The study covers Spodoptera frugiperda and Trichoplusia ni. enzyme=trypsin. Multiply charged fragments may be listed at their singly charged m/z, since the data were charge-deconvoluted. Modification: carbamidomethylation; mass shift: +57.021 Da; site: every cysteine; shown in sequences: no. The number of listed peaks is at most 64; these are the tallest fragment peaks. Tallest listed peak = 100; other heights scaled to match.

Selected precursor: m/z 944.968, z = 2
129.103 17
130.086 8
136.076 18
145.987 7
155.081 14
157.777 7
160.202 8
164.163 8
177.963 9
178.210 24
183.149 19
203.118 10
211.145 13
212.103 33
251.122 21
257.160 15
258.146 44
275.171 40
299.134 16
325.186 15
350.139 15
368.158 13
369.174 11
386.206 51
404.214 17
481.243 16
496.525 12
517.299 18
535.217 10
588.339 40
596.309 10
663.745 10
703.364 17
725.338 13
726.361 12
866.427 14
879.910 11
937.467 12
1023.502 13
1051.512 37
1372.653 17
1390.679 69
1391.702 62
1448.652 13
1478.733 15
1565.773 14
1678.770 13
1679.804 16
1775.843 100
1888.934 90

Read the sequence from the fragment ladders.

The uncharged mass of the precursor at m/z 944.968 (2+) is 1887.921 Da.

y-ion ladder, read starting at the C-terminus, from H2O plus a proton (19.018):
y2 275.171: +256.153 = perhaps K + Q (order unknown)
y3 404.214: +129.043 = E
y4 517.299: +113.085 = L/I
y5 588.339: +71.040 = A
y6 703.364: +115.025 = D
y7 866.427: +163.063 = Y
y8 937.467: +71.040 = A
y9 1051.512: +114.045 = N
y? 1390.679: +339.167 = residues left unassigned
y? 1678.770: +288.091 = perhaps C(+57.02) + Q (order unknown)
y? 1775.843: +97.073 = P
Gap between the last y ion and the whole peptide (MH+): 113.09 = L/I

The b-ion series, read from the N-terminus, with a start of 1.007 (one proton):
b2 211.145: +210.138 = perhaps L/I + P (order unknown)
b? 325.186: +114.041 = maybe N, or G + G
b? 596.309: +271.123 = perhaps D + R (order unknown)
b? 1023.502: +427.193 = residues left unassigned

Between the cleavages of b 325.186 and y 1390.679, by the precursor mass: 174.07 = maybe S + S
Between the cleavages of b 596.309 and y 1390.679, by the precursor mass: 97.05 = P
Between the cleavages of b 596.309 and y 1051.512, by the precursor mass: 242.12 = perhaps E + L/I, or N + Q (order unknown)

Together the steps give LP<114.041><174.07>P<242.12>NAYDALE<256.153>, with each open stretch written as its mass. L stands for leucine or isoleucine, which have the same mass.

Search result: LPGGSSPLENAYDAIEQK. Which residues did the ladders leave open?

GG weighs 114.043, for the gap of 114.041.
SS weighs 174.064, for the gap of 174.07.
LE weighs 242.127, for the gap of 242.12.
QK weighs 256.154, for the gap of 256.153.
Peptide mass: 1887.921 Da (calculated).

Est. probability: 0.99
Peak labels: y2 = 275.171; y3 = 404.214; y4 = 517.299; y5 = 588.339; y6 = 703.364; y7 = 866.427; y8 = 937.467; y9 = 1051.512; y12 = 1390.679; y16 = 1678.770; y17 = 1775.843; b2 = 211.145; b4 = 325.186; b7 = 596.309; b11 = 1023.502; b14 = 1372.653; y1-H2O = 129.103; y1-NH3 = 130.086; y2-H2O = 257.160; y2-NH3 = 258.146; y3-H2O = 386.206; y17-NH3++ = 879.910; b6-H2O = 481.243; a2 = 183.149; prec = 1888.934; int PG = 155.081; int PGG = 212.103; int PGGS = 299.134; imm Y = 136.076